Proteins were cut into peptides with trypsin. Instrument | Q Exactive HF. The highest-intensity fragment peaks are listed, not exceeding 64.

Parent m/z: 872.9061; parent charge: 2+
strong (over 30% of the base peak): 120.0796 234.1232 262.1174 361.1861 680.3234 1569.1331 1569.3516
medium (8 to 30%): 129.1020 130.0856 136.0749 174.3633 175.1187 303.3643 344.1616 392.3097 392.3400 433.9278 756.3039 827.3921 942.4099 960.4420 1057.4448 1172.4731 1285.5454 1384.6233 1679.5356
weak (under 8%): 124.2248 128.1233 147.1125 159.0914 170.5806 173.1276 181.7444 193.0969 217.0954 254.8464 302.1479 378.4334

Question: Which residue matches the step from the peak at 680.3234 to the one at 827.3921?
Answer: A residue mass of 147.0684, that of phenylalanine (F), matches the observed gap of 147.0687.

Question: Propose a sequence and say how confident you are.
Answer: NFVVIDDDFPGYSEK
Chance of being right: 0.99

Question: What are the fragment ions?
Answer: 120.0796: imm F | 129.1020: y1-H2O | 130.0856: y1-NH3 | 136.0749: imm Y | 147.1125: y1 | 234.1232: a2 | 262.1174: b2 | 302.1479: internal FPG | 344.1616: b3-NH3 | 361.1861: b3 | 680.3234: y6 | 827.3921: y7 | 942.4099: y8 | 1057.4448: y9 | 1172.4731: y10 | 1285.5454: y11 | 1384.6233: y12